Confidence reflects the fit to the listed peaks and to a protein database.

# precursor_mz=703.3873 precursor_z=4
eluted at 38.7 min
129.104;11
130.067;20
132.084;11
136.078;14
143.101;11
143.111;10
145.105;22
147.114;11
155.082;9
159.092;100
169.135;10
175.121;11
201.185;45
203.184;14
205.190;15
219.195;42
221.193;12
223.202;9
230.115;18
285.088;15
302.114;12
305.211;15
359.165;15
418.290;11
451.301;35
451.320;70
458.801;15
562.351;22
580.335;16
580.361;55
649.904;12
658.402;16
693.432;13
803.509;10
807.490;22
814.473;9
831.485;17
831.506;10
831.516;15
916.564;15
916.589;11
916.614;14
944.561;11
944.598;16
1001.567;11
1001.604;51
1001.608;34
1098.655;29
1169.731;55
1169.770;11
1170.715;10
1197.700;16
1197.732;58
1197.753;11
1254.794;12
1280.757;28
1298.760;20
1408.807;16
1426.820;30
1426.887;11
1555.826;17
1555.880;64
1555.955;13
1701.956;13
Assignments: y1+ at 451.320, y2+ at 580.361, y3+ at 693.432, y4+ at 807.490, b1+ at 418.290, b4+ at 831.506, b5+ at 944.598, b6+ at 1001.604, b7+ at 1098.655, b8+ at 1197.732, b9+ at 1298.760, b10+ at 1426.820, b11+ at 1555.880, y2-H2O+ at 562.351, b4-NH3+ at 814.473, b9-H2O+ at 1280.757, b10-H2O+ at 1408.807, a4+ at 803.509, a5+ at 916.589, a8+ at 1169.731, int. GP at 155.082, int. TQ at 230.115, int. WD at 302.114, imm. W at 159.092, whole tag at 305.211
Best candidate: [iTRAQ8plex]-LREQIGPVTQEFWDNLEK[iTRAQ8plex] - 99%
Molecular formula: C113[13C]14H200N32[15N]2O37
Monoisotopic mass: 2809.5224 Da
Matched intensity: 55%
Backbone bonds with an ion: 13 of 17
Organism: Felis catus
Neutral mass: 2809.520 Da
Order not fixed by the main ion series: R2-Q4, F12-D14

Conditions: The sample was obtained from Felis catus. The sample: time: 7 days post-infection. The proteins underwent trypsin digestion. Measurements were performed with TripleTOF 5600 as the instrument.